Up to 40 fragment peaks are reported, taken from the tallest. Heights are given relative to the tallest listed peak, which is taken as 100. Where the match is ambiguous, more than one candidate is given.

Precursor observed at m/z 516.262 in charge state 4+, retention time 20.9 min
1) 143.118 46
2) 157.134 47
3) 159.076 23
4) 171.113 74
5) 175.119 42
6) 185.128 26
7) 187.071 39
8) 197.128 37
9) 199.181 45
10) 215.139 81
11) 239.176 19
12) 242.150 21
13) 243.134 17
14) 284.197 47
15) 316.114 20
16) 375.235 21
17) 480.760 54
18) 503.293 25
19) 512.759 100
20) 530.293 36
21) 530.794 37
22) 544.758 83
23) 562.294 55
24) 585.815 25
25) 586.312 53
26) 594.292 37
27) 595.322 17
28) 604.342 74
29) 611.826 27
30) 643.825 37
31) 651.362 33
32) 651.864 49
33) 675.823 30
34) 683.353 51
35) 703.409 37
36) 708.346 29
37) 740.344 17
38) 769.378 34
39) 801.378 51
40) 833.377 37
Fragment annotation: 175.12 is y1 +R; 544.76 is y9^2; 594.29 is y10^2 +V; 675.82 is y11^2 +Y; 740.34 is y12^2 +E; 833.38 is y14^2 +GE; 171.11 is b2 +VA; 284.20 is b3 +L; 512.76 is y9-64^2; 562.29 is y10-64^2; 643.83 is y11-64^2; 708.35 is y12-64^2; 801.38 is y14-64^2; 143.12 is a2; 316.11 is int GEE
Plausible peptides:
  VALLGEEYVGM[+15.9949]RPTM[+15.9949]HAR (0.90)
Modifications: oxidation on M11 and oxidation on M15
Theoretical neutral mass: 2061.0136 Da
Share of listed intensity explained: 43%
Bond coverage: 8 of 17
Protein's organism: Aliivibrio salmonicida
Apparently also in the isolation window: EILQDNKVTQSLR (3+), giving 243.13 is b2; 375.24 is y3; 503.29 is y4; 604.34 is y5; 703.41 is y6

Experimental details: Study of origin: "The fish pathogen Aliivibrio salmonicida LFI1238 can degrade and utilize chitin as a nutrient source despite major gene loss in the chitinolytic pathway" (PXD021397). Biological source: Aliivibrio salmonicida LFI1238. The protease here was trypsin. Precursors were fragmented using HCD; instrument: Q Exactive.